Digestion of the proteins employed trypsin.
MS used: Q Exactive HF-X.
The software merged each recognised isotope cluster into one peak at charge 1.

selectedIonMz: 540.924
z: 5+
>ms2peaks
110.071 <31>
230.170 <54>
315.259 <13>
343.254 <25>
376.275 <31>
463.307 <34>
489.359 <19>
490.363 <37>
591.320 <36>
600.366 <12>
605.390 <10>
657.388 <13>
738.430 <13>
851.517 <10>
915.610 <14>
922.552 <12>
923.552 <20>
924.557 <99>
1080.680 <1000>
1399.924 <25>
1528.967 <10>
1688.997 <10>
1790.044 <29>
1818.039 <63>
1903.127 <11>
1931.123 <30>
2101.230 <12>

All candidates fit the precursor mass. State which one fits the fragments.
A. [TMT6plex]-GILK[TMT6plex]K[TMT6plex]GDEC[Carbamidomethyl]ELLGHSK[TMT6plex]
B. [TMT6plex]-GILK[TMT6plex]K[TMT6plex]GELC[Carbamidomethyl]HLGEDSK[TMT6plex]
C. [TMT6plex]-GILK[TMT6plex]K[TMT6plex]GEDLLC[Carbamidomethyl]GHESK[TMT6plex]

A. Matched b and y ions stand at 10 for A, 2 for B and 3 for C.

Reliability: 0.99
Fragment ions:
- 376.275: y1
- 463.307: y2
- 600.366: y3
- 657.388: y4
- 1399.924: b7
- 1528.967: b8
- 1688.997: b9
- 1818.039: b10
- 1931.123: b11
- 2101.230: b13
- 1790.044: a10
- 1903.127: a11
- 110.071: immonium H
- 230.170: whole tag